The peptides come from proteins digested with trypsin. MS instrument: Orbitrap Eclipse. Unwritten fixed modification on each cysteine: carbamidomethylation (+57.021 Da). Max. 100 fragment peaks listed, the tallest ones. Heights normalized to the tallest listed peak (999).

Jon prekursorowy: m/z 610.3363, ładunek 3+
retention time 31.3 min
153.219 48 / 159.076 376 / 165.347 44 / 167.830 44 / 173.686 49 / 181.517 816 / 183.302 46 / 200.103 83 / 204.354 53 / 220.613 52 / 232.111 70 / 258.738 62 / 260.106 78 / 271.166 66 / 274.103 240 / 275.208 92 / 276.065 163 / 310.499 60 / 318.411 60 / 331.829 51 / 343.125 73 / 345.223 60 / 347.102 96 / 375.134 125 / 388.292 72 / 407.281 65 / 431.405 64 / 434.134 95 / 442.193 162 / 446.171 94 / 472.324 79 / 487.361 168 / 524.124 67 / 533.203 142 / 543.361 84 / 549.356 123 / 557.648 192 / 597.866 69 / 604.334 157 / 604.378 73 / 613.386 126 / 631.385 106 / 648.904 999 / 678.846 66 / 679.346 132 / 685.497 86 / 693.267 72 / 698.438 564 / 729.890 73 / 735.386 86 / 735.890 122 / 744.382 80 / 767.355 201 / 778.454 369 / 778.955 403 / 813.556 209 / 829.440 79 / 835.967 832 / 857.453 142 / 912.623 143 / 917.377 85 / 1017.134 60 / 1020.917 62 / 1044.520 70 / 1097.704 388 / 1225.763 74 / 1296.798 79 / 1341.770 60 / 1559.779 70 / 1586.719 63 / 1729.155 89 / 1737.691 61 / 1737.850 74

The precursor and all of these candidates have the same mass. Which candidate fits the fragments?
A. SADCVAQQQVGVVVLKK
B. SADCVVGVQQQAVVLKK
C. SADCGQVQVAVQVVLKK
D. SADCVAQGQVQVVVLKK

D, peptide SADCVAQGQVQVVVLKK. The counts of b and y ions that match are 17 for A, 12 for B, 11 for C and 21 for D.

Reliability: confident
Fragment matches:
| m/z | ion |
|---|---|
| 159.076 | b2 |
| 200.103 | internal AQ |
| 232.111 | internal CV-CO |
| 260.106 | internal CV |
| 274.103 | b3 |
| 275.208 | y2 |
| 276.065 | internal DC |
| 347.102 | internal ADC |
| 375.134 | internal DCV |
| 388.292 | y3 |
| 407.281 | y7(2+) |
| 434.134 | b4 |
| 446.171 | internal ADCV |
| 487.361 | y4 |
| 533.203 | b5 |
| 549.356 | y10(2+) |
| 557.648 | y15(3+) |
| 604.334 | p-H2O(3+) |
| 613.386 | y11(2+) |
| 648.904 | y12(2+) |
| 685.497 | y6 |
| 698.438 | y13(2+) |
| 778.454 | y14(2+) |
| 778.955 | y14(2+) 13C |
| 813.556 | y7 |
| 835.967 | y15(2+) |
| 912.623 | y8 |
| 917.377 | b9 |
| 1097.704 | y10 |
| 1225.763 | y11 |
| 1296.798 | y12 |